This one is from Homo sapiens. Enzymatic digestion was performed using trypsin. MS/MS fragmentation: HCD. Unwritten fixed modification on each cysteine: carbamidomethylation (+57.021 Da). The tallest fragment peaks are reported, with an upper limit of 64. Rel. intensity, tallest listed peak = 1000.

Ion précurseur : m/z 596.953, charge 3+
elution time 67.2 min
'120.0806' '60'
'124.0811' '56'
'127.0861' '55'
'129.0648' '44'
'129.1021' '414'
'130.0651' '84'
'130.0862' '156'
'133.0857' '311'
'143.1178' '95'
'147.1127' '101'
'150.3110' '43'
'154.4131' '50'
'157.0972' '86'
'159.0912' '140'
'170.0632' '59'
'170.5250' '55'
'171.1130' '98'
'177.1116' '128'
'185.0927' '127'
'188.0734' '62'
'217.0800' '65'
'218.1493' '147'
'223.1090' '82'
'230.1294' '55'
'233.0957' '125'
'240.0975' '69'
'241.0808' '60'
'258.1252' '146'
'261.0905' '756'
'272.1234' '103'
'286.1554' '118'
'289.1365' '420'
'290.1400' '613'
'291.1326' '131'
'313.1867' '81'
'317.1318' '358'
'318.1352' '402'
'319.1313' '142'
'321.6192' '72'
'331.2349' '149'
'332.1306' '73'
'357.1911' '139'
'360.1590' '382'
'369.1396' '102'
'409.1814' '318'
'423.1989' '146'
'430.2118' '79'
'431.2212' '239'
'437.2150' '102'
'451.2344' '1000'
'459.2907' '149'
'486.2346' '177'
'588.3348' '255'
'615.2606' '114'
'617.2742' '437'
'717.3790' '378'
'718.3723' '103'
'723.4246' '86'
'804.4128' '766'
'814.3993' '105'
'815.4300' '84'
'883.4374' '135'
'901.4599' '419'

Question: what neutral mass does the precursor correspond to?
1787.837 Da. Working: subtract the proton mass 1.00728 from the m/z, then multiply by 3.

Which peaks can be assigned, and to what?
147.1127 = y1 +K, 218.1493 = y2 +A, 331.2349 = y3 +L, 459.2907 = y4 +Q, 588.3348 = y5 +E, 717.3790 = y6 +E, 804.4128 = y7 +S, 901.4599 = y8 +P, 451.2344 = y8++, 261.0905 = b2 +ME, 360.1590 = b3 +V, 617.2742 = b5 +WA, 129.1021 = y1-H2O, 130.0862 = y1-NH3, 286.1554 = y5-NH3++, 233.0957 = a2, 143.1178 = AV-CO internal, 157.0972 = VG internal, 171.1130 = AV internal, 185.0927 = PS internal, 217.0800 = SE internal, 230.1294 = WA-CO internal, 258.1252 = WA internal, 272.1234 = VGD internal, 313.1867 = QLA internal, 357.1911 = VWA internal, 486.2346 = EVWA internal, 159.0912 = imm W

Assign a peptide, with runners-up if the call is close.
MEVWAVGDPSEEQLAK
Conf.: 0.99
Other possibilities: none found

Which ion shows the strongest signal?
At m/z 451.2344: y8++, corresponding to the last 8 residues (PSEEQLAK), charge 2+.

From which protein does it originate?
MTOR-associated protein MEAK7 (MEAK7, Q6P9B6), residues 406 to 421.

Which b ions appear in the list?
b2, b3 and b5.